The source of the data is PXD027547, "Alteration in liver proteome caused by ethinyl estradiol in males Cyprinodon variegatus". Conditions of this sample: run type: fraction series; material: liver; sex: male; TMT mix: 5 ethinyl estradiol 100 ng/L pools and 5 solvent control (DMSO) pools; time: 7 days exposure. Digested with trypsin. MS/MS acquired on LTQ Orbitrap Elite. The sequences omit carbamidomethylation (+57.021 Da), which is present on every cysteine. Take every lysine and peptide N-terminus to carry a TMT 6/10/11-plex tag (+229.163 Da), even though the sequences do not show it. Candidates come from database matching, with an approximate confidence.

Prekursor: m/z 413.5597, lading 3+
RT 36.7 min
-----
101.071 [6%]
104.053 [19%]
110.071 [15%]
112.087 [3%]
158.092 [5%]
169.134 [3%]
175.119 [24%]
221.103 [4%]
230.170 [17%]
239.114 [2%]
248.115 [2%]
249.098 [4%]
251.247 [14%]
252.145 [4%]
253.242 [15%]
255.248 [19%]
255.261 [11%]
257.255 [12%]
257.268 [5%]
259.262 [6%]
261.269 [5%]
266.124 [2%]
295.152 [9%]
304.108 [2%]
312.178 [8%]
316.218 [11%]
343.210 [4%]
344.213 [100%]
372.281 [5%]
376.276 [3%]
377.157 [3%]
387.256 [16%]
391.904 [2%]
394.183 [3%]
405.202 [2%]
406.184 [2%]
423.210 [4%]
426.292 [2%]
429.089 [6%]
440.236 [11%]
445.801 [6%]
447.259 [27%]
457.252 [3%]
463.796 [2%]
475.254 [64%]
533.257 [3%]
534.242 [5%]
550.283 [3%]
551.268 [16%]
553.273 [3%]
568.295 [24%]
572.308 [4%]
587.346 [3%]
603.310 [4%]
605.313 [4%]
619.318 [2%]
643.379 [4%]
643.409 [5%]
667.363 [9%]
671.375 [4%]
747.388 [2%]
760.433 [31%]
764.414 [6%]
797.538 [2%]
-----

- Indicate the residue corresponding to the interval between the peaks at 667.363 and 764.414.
  Here the gap is 97.051, a match for proline (P) with its residue mass of 97.053.

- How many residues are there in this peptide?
  Its length is 8 residues.

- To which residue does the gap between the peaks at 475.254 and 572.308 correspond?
  Observed 97.054, residue mass 97.053, matched to proline (P).

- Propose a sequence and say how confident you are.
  {"NMPVQQHR": 0.99}

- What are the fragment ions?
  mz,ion
101.071,imm. Q
104.053,imm. M
110.071,imm. H
112.087,imm. R-17
158.092,y1-17
175.119,y1
230.170,tag ion
266.124,internal QH
295.152,y2-17
312.178,y2
316.218,a1
344.213,b1
394.183,internal QQH
423.210,y3-17
440.236,y3
447.259,a2
475.254,b2
550.283,y4-18
551.268,y4-17
568.295,y4
572.308,b3
643.379,a4
667.363,y5
671.375,b4
747.388,y6-17
764.414,y6

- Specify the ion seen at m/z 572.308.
  The signal at m/z 572.308 corresponds to b3, namely the first 3 residues (NMP), charge 1+.

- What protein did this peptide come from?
  Deaminated glutathione amidase (A0A3Q2CZY5), residues 292 to 299 (not unique: other genes encoding it, 1).

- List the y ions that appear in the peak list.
  y1, y2, y3, y4, y5 and y6.